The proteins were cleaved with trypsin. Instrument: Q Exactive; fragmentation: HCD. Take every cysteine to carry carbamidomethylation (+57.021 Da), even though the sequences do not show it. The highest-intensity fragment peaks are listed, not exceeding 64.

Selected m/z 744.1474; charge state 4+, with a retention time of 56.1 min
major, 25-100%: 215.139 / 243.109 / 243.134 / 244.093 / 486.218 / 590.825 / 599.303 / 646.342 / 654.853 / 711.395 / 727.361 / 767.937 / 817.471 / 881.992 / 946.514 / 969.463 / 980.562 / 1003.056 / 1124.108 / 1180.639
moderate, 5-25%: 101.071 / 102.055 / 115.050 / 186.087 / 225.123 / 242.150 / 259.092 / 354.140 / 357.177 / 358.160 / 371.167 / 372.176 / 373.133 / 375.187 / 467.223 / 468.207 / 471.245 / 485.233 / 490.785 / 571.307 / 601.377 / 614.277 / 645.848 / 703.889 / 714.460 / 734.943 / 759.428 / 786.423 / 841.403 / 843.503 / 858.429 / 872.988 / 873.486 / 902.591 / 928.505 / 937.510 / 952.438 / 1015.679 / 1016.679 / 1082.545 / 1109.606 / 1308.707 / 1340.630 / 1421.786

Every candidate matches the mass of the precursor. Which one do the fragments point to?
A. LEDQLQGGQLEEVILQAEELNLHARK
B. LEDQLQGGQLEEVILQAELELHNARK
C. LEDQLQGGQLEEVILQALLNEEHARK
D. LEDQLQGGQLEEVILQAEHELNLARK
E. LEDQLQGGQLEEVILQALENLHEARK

Choice D, LEDQLQGGQLEEVILQAEHELNLARK. The b and y ion matches total 24 for A, 24 for B, 22 for C, 27 for D and 22 for E.

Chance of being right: 0.99
Ions assigned: Q immonium = 101.071, E immonium = 102.055, GG internal = 115.050, QG internal = 186.087, a2 = 215.139, b2-H2O = 225.123, QL internal = 242.150, QGG internal = 243.109, b2 = 243.134, DQ internal = 244.093, EE internal = 259.092, DQL internal = 357.177, b3 = 358.160, QGGQ internal = 371.167, LEE internal = 372.176, EDQ internal = 373.133, b4-H2O = 468.207, LEEV internal = 471.245, DQLQ internal = 485.233, b4 = 486.218, y8++ = 490.785, a5 = 571.307, y10++ = 590.825, b5 = 599.303, y5 = 601.377, y11-H2O++ = 645.848, y11-NH3++ = 646.342, y11++ = 654.853, y12++ = 711.395, y6 = 714.460, b6 = 727.361, y13-NH3++ = 759.428, y13++ = 767.937, y14++ = 817.471, b8 = 841.403, y7 = 843.503, y15-H2O++ = 872.988, y15-NH3++ = 873.486, y15++ = 881.992, y16-H2O++ = 937.510, y16++ = 946.514, b9-NH3 = 952.438, b9 = 969.463, y8 = 980.562, y17++ = 1003.056, b10 = 1082.545, y9 = 1109.606, y20++ = 1124.108, y10 = 1180.639, y11 = 1308.707, b12 = 1340.630, y12 = 1421.786